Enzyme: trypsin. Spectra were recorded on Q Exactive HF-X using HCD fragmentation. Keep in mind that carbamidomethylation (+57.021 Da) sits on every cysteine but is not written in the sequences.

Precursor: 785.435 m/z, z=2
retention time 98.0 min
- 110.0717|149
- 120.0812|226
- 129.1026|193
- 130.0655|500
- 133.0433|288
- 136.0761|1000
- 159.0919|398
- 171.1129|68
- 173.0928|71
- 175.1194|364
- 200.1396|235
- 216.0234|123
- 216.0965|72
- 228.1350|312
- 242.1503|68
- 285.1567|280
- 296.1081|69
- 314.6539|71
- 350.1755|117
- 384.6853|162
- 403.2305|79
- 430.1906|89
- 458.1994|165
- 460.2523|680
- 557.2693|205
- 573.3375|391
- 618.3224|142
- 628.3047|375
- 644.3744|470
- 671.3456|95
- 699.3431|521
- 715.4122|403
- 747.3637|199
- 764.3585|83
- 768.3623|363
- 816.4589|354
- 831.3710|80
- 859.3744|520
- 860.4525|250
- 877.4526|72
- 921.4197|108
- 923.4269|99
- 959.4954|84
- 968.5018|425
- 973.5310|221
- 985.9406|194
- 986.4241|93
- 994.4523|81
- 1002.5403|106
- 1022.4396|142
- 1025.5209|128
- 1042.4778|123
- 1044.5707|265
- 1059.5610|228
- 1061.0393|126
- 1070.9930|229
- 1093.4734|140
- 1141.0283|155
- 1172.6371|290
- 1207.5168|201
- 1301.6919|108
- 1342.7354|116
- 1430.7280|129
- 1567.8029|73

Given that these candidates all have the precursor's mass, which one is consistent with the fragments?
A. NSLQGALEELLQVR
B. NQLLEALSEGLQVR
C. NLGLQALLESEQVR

Select C (NLGLQALLESEQVR). The counts of b and y ions that match are 1 for A, 1 for B and 10 for C.

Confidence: very high, 99%
Assignments: 175.12 y1, 200.14 a2, 228.14 b2, 285.16 b3, 618.32 y5, 747.36 y6, 860.45 y7, 973.53 y8, 1044.57 y9, 1172.64 y10, 1342.74 y12
Another precursor seems to contribute: REGDVAACYANPSLAHEELGWTAALGLDR, charge 4, m/z 786.38; its peaks: 403.23 y3, 458.20 b4, 460.25 y4, 557.27 b5, 573.34 y5, 628.30 b6, 644.37 y6, 699.34 b7, 715.41 y7, 816.46 y8, 859.37 b8, 1002.54 y9, 1022.44 b9, 1059.56 y10, 1093.47 b10, 1207.52 b11, 1301.69 y12, 1430.73 y13